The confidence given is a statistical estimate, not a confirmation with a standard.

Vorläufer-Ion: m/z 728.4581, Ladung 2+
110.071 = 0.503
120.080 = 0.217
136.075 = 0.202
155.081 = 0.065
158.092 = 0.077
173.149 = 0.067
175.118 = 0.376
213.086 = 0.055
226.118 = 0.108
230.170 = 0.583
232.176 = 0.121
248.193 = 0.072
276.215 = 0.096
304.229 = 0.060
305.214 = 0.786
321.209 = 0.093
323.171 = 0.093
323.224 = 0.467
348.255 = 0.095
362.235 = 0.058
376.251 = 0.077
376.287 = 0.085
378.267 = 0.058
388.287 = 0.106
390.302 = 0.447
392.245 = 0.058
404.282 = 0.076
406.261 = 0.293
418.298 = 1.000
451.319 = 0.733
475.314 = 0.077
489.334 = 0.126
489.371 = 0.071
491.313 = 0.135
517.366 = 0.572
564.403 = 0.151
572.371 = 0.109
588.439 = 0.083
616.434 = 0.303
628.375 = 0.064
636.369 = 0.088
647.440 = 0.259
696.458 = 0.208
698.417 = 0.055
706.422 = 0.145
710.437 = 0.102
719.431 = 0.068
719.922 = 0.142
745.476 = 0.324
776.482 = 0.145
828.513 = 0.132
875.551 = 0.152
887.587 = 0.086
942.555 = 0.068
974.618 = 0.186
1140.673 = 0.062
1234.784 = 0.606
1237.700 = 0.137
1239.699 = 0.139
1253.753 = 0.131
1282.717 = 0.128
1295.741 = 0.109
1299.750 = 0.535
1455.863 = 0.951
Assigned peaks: 451.319 is y1 +K(+304.21), 564.403 is y2 +I, 418.298 is b1 +(+304.21)-I, 517.366 is b2 +V, 616.434 is b3 +V, 745.476 is b4 +E, 647.440 is y3-CH4SO, 776.482 is y4-CH4SO, 875.551 is y5-CH4SO, 974.618 is y6-CH4SO, 828.513 is b5-CH4SO, 390.302 is a1, 489.371 is a2, 588.439 is a3, 696.458 is parent-CH4SO²⁺, 305.214 is tag ion
Sequences that fit:
1. (+304.21)-IVVEM(+15.99)IK(+304.21) - very high, 99%
Mods: a TMTpro tag on the N-terminus, oxidation on M5 and a TMTpro tag on K7 | Calculated monoisotopic mass: 1454.9028 Da | Mass error: -0.8 ppm | Cleavages seen: 6 of 6 | Species: Mus musculus | Precursor neutral mass: 1454.902 Da

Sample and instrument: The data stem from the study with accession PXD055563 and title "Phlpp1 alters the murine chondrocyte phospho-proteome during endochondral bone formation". Origin (species): Mus musculus. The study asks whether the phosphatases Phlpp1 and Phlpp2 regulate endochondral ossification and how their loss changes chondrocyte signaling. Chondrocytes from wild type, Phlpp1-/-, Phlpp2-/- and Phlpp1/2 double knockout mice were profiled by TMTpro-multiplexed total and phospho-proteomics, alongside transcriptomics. Experimental condition: material: chondrocytes; extract: total protein (unenriched); fraction: 12. Peptides were generated by digestion with trypsin. Recorded on Orbitrap Fusion Lumos.